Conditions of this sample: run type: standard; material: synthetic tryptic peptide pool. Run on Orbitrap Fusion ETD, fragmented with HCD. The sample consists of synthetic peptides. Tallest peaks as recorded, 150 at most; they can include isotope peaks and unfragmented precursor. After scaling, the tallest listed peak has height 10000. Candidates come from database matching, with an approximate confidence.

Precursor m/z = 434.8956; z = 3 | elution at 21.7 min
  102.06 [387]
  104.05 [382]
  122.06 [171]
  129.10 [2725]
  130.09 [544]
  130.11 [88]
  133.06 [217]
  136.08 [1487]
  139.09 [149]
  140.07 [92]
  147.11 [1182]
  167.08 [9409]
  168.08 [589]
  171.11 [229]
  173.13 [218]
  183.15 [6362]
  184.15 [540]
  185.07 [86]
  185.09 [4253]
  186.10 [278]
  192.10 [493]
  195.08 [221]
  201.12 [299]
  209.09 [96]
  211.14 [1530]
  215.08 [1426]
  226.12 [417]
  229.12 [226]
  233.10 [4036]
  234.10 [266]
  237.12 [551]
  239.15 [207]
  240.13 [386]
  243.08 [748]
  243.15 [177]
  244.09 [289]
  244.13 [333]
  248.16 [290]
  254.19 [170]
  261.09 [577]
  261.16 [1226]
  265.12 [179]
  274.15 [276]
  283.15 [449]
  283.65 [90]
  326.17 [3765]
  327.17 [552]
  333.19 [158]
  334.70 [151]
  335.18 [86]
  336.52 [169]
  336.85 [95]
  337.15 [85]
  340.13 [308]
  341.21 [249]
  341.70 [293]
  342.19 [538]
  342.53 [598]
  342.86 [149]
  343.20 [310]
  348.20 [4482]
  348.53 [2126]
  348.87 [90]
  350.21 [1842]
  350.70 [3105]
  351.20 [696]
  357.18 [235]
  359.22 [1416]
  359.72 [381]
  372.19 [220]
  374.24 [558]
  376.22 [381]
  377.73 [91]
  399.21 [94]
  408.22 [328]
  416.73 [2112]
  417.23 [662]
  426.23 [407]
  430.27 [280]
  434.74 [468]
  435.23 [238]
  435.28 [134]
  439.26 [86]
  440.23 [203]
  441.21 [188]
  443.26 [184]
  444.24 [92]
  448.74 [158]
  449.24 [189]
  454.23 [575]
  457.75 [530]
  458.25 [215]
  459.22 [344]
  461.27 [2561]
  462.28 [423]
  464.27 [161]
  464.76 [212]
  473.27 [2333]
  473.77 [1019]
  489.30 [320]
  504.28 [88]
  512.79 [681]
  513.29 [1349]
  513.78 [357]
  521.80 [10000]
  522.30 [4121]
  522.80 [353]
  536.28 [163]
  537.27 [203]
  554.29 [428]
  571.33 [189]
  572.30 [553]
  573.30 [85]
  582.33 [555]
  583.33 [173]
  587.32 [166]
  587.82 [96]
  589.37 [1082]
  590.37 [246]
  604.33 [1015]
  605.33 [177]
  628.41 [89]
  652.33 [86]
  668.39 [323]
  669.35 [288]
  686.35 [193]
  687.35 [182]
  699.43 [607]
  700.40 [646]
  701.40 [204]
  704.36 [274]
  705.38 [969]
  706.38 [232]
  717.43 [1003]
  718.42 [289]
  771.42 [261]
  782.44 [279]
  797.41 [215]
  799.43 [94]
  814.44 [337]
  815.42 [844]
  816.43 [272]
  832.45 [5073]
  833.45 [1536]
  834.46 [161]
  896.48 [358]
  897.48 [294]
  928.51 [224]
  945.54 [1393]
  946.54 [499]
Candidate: EMPIDQKSLNK (confidence 99%)
Calculated mass: 1301.6649 Da
Precursor mass error: +0.0 ppm
Bond coverage: 10 of 10
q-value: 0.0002
Peak labels:
147.11,y1
261.16,y2
374.24,y3
461.27,y4
589.37,y5
717.43,y6
359.22,y6++
832.45,y7
416.73,y7++
945.54,y8
473.27,y8++
521.80,y9++
348.20,y9+++
587.32,y10++
261.09,b2
129.10,y1-H2O
130.09,y1-NH3
243.15,y2-H2O
244.13,y2-NH3
443.26,y4-H2O
444.24,y4-NH3
700.40,y6-NH3
350.21,y6-H2O++
350.70,y6-NH3++
814.44,y7-H2O
815.42,y7-NH3
408.22,y7-NH3++
928.51,y8-NH3
464.27,y8-H2O++
464.76,y8-NH3++
512.79,y9-H2O++
513.29,y9-NH3++
243.08,b2-H2O
340.13,b3-H2O
102.06,a1
233.10,a2
173.13,int. SL-CO
183.15,int. PI-CO
201.12,int. SL
211.14,int. PI
229.12,int. ID
244.09,int. DQ
326.17,int. PID
357.18,int. IDQ
372.19,int. DQK
454.23,int. PIDQ
459.22,int. DQKS
582.33,int. PIDQK
669.35,int. PIDQKS
104.05,imm(M)
130.11,y1-H2O M+1
184.15,int. PI-CO M+1
234.10,a2 M+1
327.17,int. PID M+1
348.53,y9+++ M+1
348.87,y9+++ M+2
351.20,y6-NH3++ M+1
359.72,y6++ M+1
417.23,y7++ M+1
462.28,y4 M+1
473.77,y8++ M+1
513.78,y9-NH3++ M+1
522.30,y9++ M+1
522.80,y9++ M+2
583.33,int. PIDQK M+1
587.82,y10++ M+1
590.37,y5 M+1
701.40,y6-NH3 M+1
718.42,y6 M+1
816.43,y7-NH3 M+1
833.45,y7 M+1
834.46,y7 M+2
946.54,y8 M+1